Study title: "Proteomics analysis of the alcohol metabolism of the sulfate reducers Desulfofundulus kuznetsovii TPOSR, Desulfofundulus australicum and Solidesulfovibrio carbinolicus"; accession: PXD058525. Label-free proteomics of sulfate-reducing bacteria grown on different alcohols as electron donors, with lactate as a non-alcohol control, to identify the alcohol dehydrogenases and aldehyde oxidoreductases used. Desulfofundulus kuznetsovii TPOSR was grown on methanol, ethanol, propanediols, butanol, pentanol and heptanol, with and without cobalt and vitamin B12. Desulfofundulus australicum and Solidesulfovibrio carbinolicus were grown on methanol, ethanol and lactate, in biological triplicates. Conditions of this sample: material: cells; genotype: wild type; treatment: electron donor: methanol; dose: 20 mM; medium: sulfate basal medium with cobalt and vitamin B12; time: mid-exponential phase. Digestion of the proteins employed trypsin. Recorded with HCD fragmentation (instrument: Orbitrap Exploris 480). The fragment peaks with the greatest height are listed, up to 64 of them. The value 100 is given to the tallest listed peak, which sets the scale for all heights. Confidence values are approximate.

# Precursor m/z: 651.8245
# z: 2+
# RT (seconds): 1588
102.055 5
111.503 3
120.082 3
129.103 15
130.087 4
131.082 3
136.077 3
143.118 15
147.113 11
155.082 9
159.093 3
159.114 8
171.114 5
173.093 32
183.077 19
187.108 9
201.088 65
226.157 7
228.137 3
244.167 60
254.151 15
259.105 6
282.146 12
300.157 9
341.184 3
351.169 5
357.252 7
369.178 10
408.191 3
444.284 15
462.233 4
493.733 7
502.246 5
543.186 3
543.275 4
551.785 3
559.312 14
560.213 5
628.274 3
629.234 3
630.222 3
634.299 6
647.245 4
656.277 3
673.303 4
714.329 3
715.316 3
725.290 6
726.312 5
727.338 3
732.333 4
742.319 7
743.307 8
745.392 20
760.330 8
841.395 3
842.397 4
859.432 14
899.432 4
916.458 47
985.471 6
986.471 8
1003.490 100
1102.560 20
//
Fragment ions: y1 +K at 147.113, y2 +P at 244.167, y3 +L at 357.252, y4 +S at 444.284, y5 +D at 559.312, y6 +W at 745.392, y7 +N at 859.432, y8 +G at 916.458, y9 +S at 1003.490, y9^2+ at 502.246, y10 +V at 1102.560, y10^2+ at 551.785, b2 +EA at 201.088, b3 +V at 300.157, y1-18 at 129.103, y1-17 at 130.087, y2-18 at 226.157, y8-17 at 899.432, y9-18 at 985.471, y9-17 at 986.471, y9-17^2+ at 493.733, y10-17^2+ at 543.275, b2-18 at 183.077, b3-18 at 282.146, b4-18 at 369.178, a1 at 102.055, a2 at 173.093, internal AV-28 at 143.118, internal VS-28 at 159.114, internal AV at 171.114, internal VS at 187.108, internal SGN at 259.105, immonium W at 159.093
Top hit: EAVSGNWDSLPK [firm]
Calculated mass: 1301.6252 Da
Error: +7.1 ppm
Explained intensity: 80%
Cleavages seen: 10 of 11
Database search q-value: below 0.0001
Protein match: FMN-binding glutamate synthase family protein (C3Y92_08075, A0A4P6HPT4)
Protein positions: 434-445
Neutral mass: 1301.634 Da
Stretches of unproven order: E1-A2